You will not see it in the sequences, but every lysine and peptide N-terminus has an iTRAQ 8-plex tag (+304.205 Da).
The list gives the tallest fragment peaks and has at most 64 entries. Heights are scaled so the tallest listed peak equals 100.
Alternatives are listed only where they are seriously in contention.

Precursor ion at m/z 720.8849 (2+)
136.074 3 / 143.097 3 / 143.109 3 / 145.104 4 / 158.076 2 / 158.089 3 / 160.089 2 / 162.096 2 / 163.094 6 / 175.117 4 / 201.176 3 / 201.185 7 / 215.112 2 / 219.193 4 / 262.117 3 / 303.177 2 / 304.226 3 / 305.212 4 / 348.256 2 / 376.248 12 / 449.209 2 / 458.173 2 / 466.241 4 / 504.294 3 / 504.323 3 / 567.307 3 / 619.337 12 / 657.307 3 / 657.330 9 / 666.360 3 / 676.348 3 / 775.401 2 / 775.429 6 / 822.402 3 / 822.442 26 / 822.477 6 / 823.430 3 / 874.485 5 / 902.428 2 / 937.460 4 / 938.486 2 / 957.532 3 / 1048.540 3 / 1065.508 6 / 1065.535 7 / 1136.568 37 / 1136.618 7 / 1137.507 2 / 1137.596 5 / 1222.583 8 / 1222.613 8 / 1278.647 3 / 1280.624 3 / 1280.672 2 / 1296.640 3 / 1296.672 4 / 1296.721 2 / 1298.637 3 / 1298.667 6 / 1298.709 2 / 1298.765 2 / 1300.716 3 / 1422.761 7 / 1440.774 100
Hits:
1. AQDGVVTYAGR	99%
Mods: only the fixed ones; Formula: C55[13C]7H101N18[15N]O20; Monoisotopic mass: 1439.7675 Da; Precursor mass error: -8.5 ppm; Share of listed intensity explained: 51%; Bond coverage: 9 of 10; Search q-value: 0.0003; Protein match: Peptidase S8/S53 domain-containing protein (TEU_06030, A0A097QTW9); Organism: Thermococcus eurythermalis
Assigned peaks: 175.117 is y1+, 303.177 is y3+, 466.241 is y4+, 666.360 is y6+, 822.442 is y8+, 937.460 is y9+, 1065.535 is y10+, 376.248 is b1+, 619.337 is b3+, 676.348 is b4+, 775.429 is b5+, 874.485 is b6+, 158.089 is y1-NH3+, 215.112 is y2-NH3+, 449.209 is y4-NH3+, 957.532 is b7-H2O+, 348.256 is a1+, 1440.774 is precursor+, 136.074 is imm(Y), 305.212 is cleaved tag

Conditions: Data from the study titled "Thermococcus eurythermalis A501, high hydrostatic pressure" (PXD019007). The origin of the sample is Thermococcus eurythermalis. Conditions of this sample: strain: A501; material: cells; medium: Thermococcales rich medium; genome: CP008887-CP008888. Peptides were produced with trypsin as the protease. Instrument: TripleTOF 5600.